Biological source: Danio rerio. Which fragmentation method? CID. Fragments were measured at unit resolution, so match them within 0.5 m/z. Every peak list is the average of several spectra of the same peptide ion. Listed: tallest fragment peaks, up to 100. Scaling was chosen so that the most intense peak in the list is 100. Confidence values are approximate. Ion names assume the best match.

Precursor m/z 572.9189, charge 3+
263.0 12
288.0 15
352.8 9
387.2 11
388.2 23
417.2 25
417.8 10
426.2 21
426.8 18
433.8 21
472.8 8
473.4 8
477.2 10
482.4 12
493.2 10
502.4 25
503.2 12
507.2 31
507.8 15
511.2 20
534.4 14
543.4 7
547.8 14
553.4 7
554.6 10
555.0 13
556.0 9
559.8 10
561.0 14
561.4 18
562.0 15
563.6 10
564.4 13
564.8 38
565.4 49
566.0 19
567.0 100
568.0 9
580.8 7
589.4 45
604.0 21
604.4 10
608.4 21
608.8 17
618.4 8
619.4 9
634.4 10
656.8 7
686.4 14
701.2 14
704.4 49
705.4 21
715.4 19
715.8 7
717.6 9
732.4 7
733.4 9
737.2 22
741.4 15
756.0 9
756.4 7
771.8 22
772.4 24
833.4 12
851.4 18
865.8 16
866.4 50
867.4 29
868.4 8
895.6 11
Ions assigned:
| m/z | ion |
|---|---|
| 426.2 | y(7)++ |
| 433.8 | b(7)++ |
| 493.2 | b(4)-H2O |
| 502.4 | y(4) |
| 507.2 | b(8)++ |
| 511.2 | b(4) |
| 564.8 | b(9)++ |
| 567.0 | parent-H2O+++ |
| 589.4 | y(5) |
| 604.0 | y(10)++ |
| 608.4 | b(10)++ or b(5) |
| 656.8 | b(11)-H2O++ |
| 686.4 | y(6)-H2O |
| 704.4 | y(6) |
| 705.4 | y(6) isotope |
| 715.4 | b(12)++ |
| 851.4 | y(7) |
| 866.4 | b(7) |
| 867.4 | b(7) isotope |
Top candidate: YAM[+15.9949]EPEEFDSDVLR, very high
Formula: C74H109N17O28S; Theoretical neutral mass: 1715.7349 Da; Explained intensity: 46%; Backbone bonds with an ion: 6 of 13